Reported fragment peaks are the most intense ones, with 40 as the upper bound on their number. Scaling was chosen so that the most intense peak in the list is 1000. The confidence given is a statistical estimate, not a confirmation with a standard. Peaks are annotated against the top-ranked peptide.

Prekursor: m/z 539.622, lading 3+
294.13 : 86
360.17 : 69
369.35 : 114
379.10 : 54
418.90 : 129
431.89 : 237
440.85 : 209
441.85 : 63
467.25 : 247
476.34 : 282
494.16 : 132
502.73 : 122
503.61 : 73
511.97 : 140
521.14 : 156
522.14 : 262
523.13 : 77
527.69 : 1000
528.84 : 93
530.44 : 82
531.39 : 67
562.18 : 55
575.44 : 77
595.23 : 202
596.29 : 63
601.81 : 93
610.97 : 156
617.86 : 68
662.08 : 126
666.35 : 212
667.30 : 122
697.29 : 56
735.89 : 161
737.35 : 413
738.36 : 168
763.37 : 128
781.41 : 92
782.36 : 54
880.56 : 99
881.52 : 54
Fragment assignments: {"737.35": "y7", "476.34": "b10^2 or y4-18", "431.89": "b9-18^2", "666.35": "y6", "440.85": "b9^2", "595.23": "y5", "738.36": "y7 13C", "610.97": "y12^2", "511.97": "b11^2", "494.16": "y4", "418.90": "y8^2", "763.37": "b8-18", "502.73": "b11-18^2", "369.35": "y7^2", "880.56": "b9", "601.81": "y12-18^2", "781.41": "b8", "294.13": "y2", "575.44": "y11^2", "617.86": "b13-18^2", "596.29": "y5 13C", "782.36": "b8 13C", "379.10": "b4-18", "881.52": "b9 13C"}
Peptide: EPGIAAELVAATEAFK - 99%
Modified residues: none
Intensity explained: 56%
Bonds covered: 8 of 15
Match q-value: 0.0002
Protein match: Proline iminopeptidase (KP509_26G033100, A0A8T2RM36)
Protein positions: 369-384
Measured neutral mass: 1615.844 Da

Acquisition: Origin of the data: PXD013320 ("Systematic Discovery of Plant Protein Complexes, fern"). Sample species: Ceratopteris richardii. Sample conditions: run type: fraction series; material: frond extract; extract: native extract, size exclusion chromatography. The protease here was trypsin. The experiment used Orbitrap Fusion as its mass spectrometer. Fragment tolerance: 0.5 m/z.